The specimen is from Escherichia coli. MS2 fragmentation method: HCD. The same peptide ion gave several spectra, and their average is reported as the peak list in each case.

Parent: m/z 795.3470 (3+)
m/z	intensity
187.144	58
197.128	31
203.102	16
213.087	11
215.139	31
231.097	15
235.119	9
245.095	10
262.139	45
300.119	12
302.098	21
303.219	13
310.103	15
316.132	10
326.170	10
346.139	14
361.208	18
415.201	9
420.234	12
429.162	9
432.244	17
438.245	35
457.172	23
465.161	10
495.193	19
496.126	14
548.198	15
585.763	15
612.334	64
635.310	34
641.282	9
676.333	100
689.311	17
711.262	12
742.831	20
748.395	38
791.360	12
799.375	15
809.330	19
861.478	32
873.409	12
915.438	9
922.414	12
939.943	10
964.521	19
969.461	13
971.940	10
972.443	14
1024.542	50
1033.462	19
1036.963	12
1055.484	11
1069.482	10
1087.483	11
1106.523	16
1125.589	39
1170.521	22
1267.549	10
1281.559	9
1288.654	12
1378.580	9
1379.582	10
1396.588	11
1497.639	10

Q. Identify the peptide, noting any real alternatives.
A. ITES(ph)EFLWQHNQDPM(ox)AVDK
Posterior probability: 95%

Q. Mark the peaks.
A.
187.14 → a(2)
197.13 → b(2)-H2O
215.14 → b(2)
262.14 → y(2)
316.13 → internal PM(ox)A
326.17 → b(3)-H2O
361.21 → y(3)
415.20 → internal PM(ox)AV
432.24 → y(4)
495.19 → internal HNQD
585.76 → y(10)++
612.33 → y(6)-CH4SO
641.28 → y(11)-NH3++
676.33 → y(6)
689.31 → b(6)-H3PO4
742.83 → y(12)++
791.36 → y(7)
799.38 → y(13)++
969.46 → y(9)-CH4SO
971.94 → y(16)-H3PO4++
972.44 → y(16)-H3PO4++ isotope
1033.46 → y(9)
1106.52 → y(10)-CH4SO
1170.52 → y(10)
1281.56 → y(11)-NH3